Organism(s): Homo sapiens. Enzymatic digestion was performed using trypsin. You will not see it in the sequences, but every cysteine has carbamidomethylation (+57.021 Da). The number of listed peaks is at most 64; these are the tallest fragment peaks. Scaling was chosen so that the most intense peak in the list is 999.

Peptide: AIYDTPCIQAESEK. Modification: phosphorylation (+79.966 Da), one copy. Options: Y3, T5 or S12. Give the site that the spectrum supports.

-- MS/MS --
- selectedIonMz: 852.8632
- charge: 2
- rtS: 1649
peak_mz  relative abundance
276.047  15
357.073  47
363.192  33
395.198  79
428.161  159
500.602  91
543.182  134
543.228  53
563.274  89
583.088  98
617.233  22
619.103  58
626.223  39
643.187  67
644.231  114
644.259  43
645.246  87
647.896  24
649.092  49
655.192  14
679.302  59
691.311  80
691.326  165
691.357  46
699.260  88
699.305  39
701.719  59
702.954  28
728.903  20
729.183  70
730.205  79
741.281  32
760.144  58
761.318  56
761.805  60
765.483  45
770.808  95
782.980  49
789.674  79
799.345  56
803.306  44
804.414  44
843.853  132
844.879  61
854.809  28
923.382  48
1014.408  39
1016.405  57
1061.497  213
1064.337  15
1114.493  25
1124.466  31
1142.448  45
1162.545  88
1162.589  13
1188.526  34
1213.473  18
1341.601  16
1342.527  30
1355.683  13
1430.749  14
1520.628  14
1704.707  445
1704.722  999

The modified site is Y3, giving AIY(+79.97)DTPCIQAESEK. b3 at 428.161, b4 at 543.182 and y10 at 1162.545 will fit Y3 but will not fit T5. Take b3 at 428.161, y6 at 691.326 and y9 at 1061.497: this evidence fits Y3 and not S12.

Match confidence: confident, 99%
Labelled peaks: parent 1704.722, y9 1061.497, y6 691.326, b3 428.161, b4 543.182, parent-H2O++ 843.853, b5 644.231, y5 563.274, y10 1162.545, b9 1142.448, y7 804.414, b8 1014.408, b5-H2O 626.223, y3 363.192, b6 741.281, b9-H2O 1124.466, b11 1342.527, b10 1213.473, y12 1520.628